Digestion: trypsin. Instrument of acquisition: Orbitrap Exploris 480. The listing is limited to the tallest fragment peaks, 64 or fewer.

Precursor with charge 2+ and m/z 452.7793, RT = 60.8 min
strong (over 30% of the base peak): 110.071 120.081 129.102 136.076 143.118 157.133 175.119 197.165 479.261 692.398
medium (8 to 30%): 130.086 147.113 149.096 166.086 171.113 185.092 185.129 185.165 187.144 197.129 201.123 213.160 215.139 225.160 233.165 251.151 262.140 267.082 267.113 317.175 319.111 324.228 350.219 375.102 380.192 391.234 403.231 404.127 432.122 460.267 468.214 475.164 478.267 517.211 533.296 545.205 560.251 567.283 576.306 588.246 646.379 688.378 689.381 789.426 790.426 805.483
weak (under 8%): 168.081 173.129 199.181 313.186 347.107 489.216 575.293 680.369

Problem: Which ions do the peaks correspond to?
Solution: 120.081 [immonium F], 129.102 [y1-H2O], 130.086 [y1-NH3], 147.113 [y1], 185.165 [a2], 213.160 [b2], 391.234 [y3], 478.267 [y4], 692.398 [y6], 805.483 [y7]

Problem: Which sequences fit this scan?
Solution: VLTLSPFK
Estimated probability: 98%

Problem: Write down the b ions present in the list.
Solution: b2.

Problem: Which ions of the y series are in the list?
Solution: y1, y3, y4, y6 and y7.

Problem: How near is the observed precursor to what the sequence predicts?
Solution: m/z (calc) = 452.7788; error = +1.2 ppm.